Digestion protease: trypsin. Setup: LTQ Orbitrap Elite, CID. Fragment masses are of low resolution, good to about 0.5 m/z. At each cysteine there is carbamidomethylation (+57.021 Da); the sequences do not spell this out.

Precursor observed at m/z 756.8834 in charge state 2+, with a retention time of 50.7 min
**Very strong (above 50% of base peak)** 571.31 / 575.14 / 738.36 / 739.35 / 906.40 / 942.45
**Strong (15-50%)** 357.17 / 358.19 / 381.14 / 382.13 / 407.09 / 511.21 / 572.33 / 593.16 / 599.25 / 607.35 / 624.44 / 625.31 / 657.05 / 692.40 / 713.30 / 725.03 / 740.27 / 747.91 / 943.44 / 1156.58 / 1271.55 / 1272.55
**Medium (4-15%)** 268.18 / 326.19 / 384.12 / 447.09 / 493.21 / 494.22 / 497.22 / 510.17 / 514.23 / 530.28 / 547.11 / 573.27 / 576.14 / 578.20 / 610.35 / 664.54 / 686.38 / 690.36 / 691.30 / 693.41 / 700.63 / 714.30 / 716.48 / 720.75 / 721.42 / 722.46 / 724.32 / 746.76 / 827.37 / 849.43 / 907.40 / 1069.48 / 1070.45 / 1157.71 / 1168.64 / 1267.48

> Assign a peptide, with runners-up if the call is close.
LKDSYGYDPEVVK
Estimated probability: 99%
Next best: none close

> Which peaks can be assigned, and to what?
357.17	b3
571.31	y5
572.33	y5 M+1
607.35	b5
686.38	y6
747.91	precursor-H2O 2+
827.37	b7
849.43	y7
906.40	y8
907.40	y8 M+1
942.45	b8
943.44	b8 M+1
1069.48	y9
1070.45	y9 M+1
1156.58	y10
1157.71	y10 M+1
1168.64	b10
1267.48	b11
1271.55	y11
1272.55	y11 M+1

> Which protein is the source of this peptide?
Prolyl 4-hydroxylase alpha subunit Fe(2+) 2OG dioxygenase domain-containing protein (HNR31_002374, A0A7V9Z7P5), residues 204 to 216.

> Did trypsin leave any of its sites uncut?
After K2; 1 in total.

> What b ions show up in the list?
b3, b5, b7, b8, b10 and b11.

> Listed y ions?
y5, y6, y7, y8, y9, y10 and y11.